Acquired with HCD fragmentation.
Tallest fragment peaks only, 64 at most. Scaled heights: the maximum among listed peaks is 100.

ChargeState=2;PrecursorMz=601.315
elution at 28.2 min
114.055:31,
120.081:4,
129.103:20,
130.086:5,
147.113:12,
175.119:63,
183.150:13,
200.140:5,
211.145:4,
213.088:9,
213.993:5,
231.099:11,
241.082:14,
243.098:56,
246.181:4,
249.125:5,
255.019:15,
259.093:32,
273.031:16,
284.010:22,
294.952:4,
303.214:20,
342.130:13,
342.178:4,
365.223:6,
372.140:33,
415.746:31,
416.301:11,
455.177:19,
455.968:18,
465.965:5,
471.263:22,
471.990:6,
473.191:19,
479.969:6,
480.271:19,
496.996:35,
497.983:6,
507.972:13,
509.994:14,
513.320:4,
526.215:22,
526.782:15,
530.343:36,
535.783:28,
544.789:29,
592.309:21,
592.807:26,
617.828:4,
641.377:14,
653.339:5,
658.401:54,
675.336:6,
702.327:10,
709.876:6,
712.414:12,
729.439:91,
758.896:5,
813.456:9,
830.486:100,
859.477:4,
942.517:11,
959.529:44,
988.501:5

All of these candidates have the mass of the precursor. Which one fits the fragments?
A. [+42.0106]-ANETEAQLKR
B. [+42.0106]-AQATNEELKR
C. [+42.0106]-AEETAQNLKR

C; [+42.0106]-AEETAQNLKR. b and y ions matched: 5 for A, 5 for B and 16 for C.

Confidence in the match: 0.99
What each peak is: b1 at 114.055, y1 at 175.119, int. ET-H2O at 213.088, int. ET at 231.099, int. EE-H2O at 241.082, b2 at 243.098, int. EE at 259.093, y2 at 303.214, y6++ at 365.223, b3 at 372.140, y7++ at 415.746, y3 at 416.301, b4-H2O at 455.177, y8-H2O++ at 471.263, b4 at 473.191, y8++ at 480.271, y4-NH3 at 513.320, b5-H2O at 526.215, y4 at 530.343, y9-H2O++ at 535.783, y9++ at 544.789, precursor-H2O++ at 592.309, precursor-H2O++ isotope at 592.807, y5-NH3 at 641.377, y5 at 658.401, y6-NH3 at 712.414, y6 at 729.439, y7-NH3 at 813.456, y7 at 830.486, y8 at 959.529